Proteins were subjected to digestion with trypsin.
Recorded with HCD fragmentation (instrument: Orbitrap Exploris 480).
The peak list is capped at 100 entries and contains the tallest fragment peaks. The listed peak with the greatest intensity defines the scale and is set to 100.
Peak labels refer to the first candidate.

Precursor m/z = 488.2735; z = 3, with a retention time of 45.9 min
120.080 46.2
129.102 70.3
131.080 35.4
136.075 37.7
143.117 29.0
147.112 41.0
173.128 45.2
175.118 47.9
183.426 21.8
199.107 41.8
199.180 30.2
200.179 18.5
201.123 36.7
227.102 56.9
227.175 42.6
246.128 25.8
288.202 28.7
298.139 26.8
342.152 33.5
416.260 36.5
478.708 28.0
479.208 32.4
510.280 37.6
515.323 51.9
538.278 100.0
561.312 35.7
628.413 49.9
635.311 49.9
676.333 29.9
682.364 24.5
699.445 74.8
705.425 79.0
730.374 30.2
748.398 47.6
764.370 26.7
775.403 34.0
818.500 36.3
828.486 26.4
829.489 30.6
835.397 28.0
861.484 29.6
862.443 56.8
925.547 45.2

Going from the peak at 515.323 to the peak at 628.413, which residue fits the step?
The interval measures 113.090 and matches leucine or isoleucine (L/I), residue mass 113.084.

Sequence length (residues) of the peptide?
Number of residues: 13.

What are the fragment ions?
120.080: imm F, 175.118: y1, 288.202: y2, 298.139: int(PEA), 342.152: b3, 416.260: y3, 510.280: a5, 515.323: y4, 538.278: b5, 628.413: y5, 699.445: y6, 764.370: b7, 828.486: y7, 835.397: b8, 925.547: y8

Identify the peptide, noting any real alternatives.
HFGPVPEALVQIR
Confidence: 90%
Alternatives: none close

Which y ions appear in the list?
y1, y2, y3, y4, y5, y6, y7 and y8.

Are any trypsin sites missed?
No missed cleavages.

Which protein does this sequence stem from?
Peptidase S26 domain-containing protein (immp-1, Q9XVD2), residues 124 to 136.

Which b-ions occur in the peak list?
b3, b5, b7 and b8.